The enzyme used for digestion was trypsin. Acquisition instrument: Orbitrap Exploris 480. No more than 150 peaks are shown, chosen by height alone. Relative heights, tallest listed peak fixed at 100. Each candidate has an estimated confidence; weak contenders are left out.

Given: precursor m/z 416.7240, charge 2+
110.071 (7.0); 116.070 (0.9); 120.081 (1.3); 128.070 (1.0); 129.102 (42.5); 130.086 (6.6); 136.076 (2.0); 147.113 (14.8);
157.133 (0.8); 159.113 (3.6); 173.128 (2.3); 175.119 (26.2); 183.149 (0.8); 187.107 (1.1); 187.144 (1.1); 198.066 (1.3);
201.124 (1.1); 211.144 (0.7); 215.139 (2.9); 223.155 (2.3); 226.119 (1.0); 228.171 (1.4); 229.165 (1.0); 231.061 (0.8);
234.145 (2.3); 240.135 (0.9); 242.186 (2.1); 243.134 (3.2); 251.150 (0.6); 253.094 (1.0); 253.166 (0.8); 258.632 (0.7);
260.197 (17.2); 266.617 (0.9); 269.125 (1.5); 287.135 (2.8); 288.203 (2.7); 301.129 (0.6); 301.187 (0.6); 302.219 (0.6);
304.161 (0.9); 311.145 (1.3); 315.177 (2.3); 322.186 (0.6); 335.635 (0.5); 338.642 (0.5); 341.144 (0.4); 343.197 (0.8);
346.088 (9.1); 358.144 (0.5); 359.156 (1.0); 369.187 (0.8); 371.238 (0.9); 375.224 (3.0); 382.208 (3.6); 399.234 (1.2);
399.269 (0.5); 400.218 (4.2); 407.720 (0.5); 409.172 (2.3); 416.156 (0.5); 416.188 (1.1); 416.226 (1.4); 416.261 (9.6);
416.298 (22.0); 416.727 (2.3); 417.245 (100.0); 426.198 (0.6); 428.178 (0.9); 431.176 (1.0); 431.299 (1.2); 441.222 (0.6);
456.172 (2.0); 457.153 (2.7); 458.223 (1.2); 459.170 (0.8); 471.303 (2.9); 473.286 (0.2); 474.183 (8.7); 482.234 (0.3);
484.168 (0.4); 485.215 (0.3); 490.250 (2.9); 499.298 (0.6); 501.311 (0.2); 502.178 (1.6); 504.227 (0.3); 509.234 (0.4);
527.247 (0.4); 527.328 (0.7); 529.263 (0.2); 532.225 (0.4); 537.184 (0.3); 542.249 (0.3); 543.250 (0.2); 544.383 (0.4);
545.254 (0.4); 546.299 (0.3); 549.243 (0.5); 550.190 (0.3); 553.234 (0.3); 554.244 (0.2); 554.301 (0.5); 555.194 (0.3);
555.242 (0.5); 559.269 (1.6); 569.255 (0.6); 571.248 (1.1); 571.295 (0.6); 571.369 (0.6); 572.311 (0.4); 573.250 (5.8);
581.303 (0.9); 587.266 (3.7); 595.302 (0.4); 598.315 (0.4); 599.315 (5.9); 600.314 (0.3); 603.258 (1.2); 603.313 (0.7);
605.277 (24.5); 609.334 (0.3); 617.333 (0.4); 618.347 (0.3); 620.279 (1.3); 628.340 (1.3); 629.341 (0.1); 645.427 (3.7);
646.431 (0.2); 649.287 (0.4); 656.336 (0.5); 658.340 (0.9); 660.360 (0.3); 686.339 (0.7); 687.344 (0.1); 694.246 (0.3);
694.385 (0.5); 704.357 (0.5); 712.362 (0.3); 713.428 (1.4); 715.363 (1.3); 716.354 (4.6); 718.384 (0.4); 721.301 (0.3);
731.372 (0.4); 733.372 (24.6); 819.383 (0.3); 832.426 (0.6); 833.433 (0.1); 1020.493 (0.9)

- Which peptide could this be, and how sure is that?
  VKDDDIK, 0.99

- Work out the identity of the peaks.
  y1-H2O	129.102
y1-NH3	130.086
y1	147.113
b2-NH3	211.144
b2	228.171
y2-H2O	242.186
y2	260.197
b3	343.197
internal DDD	346.088
internal KDD	359.156
y3	375.224
parent-H2O++	407.720
parent++	416.727
b4	458.223
internal DDDI	459.170
internal KDDD	474.183
y4	490.250
a5	545.254
b5-H2O	555.242
b5	573.250
y5-H2O	587.266
y5	605.277
a6	658.340
b6	686.339
b6 13C	687.344
y6-H2O	715.363
y6	733.372

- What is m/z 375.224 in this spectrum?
  For m/z 375.224, the assignment is y3: the last 3 residues (DIK), charge 1+.

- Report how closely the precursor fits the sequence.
  m/z calculated: 416.7242. Resulting error: -0.4 ppm.

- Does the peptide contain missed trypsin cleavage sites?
  It contains 1, located after K2.

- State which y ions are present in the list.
  y1, y2, y3, y4, y5 and y6.